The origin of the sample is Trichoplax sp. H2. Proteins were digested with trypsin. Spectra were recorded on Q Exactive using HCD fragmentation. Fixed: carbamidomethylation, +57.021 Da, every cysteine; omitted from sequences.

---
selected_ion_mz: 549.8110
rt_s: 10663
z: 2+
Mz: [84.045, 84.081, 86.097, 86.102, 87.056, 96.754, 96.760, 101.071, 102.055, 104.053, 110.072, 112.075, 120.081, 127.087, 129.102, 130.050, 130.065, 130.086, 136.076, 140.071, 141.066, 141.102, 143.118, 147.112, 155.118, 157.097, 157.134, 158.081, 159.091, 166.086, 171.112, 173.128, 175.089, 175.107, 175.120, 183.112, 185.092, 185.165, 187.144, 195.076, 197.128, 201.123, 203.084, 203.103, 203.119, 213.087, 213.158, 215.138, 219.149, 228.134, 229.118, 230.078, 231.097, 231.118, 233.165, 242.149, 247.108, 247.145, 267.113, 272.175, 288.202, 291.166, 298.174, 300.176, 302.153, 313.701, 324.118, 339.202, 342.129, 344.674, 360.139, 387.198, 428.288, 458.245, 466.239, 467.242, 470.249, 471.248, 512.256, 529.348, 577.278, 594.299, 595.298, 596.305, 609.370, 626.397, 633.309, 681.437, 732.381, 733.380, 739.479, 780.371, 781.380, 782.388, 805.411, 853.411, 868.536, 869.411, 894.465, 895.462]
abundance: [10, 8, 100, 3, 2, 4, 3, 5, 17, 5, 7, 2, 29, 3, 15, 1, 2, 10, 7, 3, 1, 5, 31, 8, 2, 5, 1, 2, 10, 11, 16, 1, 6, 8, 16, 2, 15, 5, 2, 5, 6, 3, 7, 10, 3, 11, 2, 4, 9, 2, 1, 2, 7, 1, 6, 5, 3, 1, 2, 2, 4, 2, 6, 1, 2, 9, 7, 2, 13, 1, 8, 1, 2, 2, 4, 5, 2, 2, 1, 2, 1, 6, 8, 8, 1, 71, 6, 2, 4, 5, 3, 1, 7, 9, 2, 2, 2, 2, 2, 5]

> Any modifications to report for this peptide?
No modification to report.

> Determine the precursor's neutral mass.
1097.607 Da. Working: subtract the proton mass 1.00728 from the m/z, then multiply by 2.

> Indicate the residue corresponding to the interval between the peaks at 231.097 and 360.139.
Spacing 129.042 -> glutamate (E), residue mass 129.043.

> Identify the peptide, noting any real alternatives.
ETEIPLQLR (0.99)

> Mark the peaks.
mz,ion
84.05,E-H2O immonium
86.10,L/I immonium
101.07,Q immonium
102.06,a1
175.12,y1
203.10,a2
213.09,b2-H2O
231.10,b2
288.20,y2
313.70,y5++
339.20,internal-PLQ
342.13,b3-H2O
360.14,b3
529.35,y4
609.37,y5-NH3
626.40,y5
739.48,y6
868.54,y7

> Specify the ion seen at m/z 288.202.
m/z 288.202 corresponds to y2, i.e. the last 2 residues (LR), charge 1+.